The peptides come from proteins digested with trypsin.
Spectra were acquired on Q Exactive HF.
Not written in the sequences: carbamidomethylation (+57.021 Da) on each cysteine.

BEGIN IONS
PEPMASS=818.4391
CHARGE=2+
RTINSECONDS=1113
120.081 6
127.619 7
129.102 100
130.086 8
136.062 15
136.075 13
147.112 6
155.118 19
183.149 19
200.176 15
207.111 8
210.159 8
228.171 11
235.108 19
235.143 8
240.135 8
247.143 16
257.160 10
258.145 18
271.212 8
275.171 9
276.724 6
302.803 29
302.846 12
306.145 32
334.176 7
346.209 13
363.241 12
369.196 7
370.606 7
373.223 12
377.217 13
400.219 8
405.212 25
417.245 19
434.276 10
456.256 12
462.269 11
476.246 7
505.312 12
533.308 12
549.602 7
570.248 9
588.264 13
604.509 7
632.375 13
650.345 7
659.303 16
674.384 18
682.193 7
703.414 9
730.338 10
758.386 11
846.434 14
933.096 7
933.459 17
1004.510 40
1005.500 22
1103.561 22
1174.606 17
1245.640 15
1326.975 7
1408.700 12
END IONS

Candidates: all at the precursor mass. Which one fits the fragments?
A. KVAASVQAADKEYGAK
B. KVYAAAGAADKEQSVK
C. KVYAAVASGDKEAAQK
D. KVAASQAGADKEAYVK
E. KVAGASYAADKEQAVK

Candidate C.

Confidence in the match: 0.99
Fragment ions:
  147.112 y1
  275.171 y2
  346.209 y3
  417.245 y4
  674.384 y6
  846.434 y8
  933.459 y9
  1004.510 y10
  1103.561 y11
  1174.606 y12
  1245.640 y13
  1408.700 y14
  228.171 b2
  462.269 b4
  533.308 b5
  632.375 b6
  703.414 b7
  129.102 y1-H2O
  130.086 y1-NH3
  257.160 y2-H2O
  258.145 y2-NH3
  400.219 y4-NH3
  210.159 b2-H2O
  373.223 b3-H2O
  200.176 a2
  363.241 a3
  434.276 a4
  505.312 a5
  306.145 internal YAA
  334.176 internal VYA
  405.212 internal VYAA
  136.075 immonium Y